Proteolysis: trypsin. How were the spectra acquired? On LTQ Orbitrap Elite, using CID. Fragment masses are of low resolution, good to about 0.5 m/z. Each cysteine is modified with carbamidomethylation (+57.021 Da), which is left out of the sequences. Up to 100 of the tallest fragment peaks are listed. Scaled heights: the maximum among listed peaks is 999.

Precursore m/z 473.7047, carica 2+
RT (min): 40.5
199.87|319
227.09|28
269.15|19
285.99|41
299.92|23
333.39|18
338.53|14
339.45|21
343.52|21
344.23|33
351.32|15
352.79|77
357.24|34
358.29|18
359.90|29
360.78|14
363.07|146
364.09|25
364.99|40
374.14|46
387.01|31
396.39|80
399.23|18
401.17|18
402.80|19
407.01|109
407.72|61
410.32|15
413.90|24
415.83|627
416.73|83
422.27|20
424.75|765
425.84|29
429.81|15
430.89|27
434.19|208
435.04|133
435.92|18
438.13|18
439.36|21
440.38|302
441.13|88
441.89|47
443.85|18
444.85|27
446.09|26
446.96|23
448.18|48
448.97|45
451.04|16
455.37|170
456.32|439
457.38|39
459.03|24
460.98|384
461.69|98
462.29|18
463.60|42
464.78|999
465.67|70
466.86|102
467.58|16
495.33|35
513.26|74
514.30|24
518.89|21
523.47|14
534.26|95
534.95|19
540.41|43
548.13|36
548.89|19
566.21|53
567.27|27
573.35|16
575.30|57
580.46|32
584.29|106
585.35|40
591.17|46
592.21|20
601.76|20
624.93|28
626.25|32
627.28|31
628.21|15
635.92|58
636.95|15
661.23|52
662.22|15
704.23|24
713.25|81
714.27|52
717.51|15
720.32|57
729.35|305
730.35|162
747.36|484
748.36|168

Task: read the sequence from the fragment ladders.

Charge 2+ and m/z 473.7047 put the neutral mass of the precursor at 945.395 Da.

y series, C-terminal residue first, counted from water plus a proton (19.018):
y 199.87: +180.85 = residues not identified by this step
y 363.07: +163.20 = Y
y 434.19: +71.12 = A
y 548.13: +113.94 = N
y 661.23: +113.10 = L/I
How far from the last y ion to MH+? 285.17 = possibly E + R, or V + W

Start at 1.007 (a proton) and follow the b series from the N-terminus:
b 513.26: +512.25 = residues not identified by this step
b 584.29: +71.03 = A
b 747.36: +163.07 = Y
Interval from the last b ion to the full peptide (MH+ less H2O): 181.03 = residues not identified by this step

From these steps alone: (285.17 Da)LNAY(180.85 Da). Mass does not tell L from I, so L stands for either.

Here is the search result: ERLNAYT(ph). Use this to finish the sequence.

285.17: ER, 285.144 by calculation
180.85: T(ph), 181.014 by calculation
Calculated mass 945.396 Da; observed 945.395 Da.

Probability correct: 98%
Labelled peaks: {"199.87": "y1", "363.07": "y2", "364.09": "y2 isotope", "424.75": "parent-H3PO4 2+", "434.19": "y3", "464.78": "parent-H2O 2+", "495.33": "b4-H2O", "513.26": "b4", "514.30": "b4 isotope", "548.13": "y4", "584.29": "b5", "585.35": "b5 isotope", "661.23": "y5", "662.22": "y5 isotope", "729.35": "b6-H2O", "747.36": "b6", "748.36": "b6 isotope"}